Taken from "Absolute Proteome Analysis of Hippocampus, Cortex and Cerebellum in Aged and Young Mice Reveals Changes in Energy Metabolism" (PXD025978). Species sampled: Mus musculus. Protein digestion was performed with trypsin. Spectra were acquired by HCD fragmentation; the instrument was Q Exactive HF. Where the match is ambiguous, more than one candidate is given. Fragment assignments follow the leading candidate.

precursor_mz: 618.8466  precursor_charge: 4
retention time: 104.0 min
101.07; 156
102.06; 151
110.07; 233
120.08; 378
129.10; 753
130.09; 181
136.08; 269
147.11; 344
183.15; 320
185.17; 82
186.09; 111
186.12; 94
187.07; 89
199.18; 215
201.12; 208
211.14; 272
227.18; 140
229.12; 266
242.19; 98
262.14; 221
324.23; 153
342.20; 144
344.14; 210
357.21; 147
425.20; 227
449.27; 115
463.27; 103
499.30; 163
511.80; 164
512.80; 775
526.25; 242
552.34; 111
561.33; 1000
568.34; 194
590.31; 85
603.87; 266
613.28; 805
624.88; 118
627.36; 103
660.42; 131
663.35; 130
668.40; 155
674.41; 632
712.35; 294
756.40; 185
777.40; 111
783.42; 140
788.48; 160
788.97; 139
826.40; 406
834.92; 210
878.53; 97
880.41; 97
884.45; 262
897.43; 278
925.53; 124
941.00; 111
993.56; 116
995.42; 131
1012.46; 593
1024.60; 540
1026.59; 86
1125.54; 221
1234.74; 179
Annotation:
ion	m/z
y1	147.11
y2	262.14
y3	425.20
y4	526.25
y5	613.28
y6	712.35
y7	826.40
y8	897.43
y9	1012.46
y10	1125.54
b2	242.19
b3	357.21
b8	925.53
b8++	463.27
b9	1024.60
b9++	512.80
b9+++	342.20
b10++	561.33
b11	1234.74
b12++	674.41
b14++	788.48
y1-H2O	129.10
y1-NH3	130.09
y8-NH3	880.41
int(PI-CO)	183.15
int(AN)	186.09
int(DA)	187.07
int(IL-CO)	199.18
int(LD-CO)	201.12
int(PI)	211.14
int(IL)	227.18
int(LD)	229.12
int(PIL)	324.23
int(PILLD)	552.34
int(PMRAIV)	668.40
imm. Y	136.08
Candidates, best first: {"IKDPMRAIVPILLDANVSTYDK": "99%"}
Molecular formula: C111H186N28O33S; Calculated monoisotopic mass: 2471.3458 Da; Share of listed intensity explained: 71%; Bond coverage: 16 of 21; From protein: Syntaxin-binding protein 1 (Stxbp1, O08599); Taxon: Mus musculus; Neutral mass: 2471.357 Da